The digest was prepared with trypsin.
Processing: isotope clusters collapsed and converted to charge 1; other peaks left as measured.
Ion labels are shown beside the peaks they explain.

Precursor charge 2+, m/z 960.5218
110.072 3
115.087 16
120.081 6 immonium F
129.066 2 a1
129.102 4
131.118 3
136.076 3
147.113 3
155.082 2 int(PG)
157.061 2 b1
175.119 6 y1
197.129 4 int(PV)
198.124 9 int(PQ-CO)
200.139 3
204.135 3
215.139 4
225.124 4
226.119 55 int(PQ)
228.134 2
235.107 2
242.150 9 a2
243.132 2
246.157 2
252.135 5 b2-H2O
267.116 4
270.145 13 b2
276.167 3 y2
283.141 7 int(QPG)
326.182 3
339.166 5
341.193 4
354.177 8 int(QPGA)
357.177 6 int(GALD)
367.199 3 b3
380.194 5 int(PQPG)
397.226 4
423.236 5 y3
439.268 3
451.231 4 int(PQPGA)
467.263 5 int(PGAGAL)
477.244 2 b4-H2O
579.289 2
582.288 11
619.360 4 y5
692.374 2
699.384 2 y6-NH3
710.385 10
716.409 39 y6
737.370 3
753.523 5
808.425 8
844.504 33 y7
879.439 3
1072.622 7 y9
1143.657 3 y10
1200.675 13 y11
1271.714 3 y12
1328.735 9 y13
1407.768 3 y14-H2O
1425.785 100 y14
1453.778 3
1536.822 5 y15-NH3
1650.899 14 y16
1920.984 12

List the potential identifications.
(+27.99)-QLPQPGAGALDKPPVFTR (high)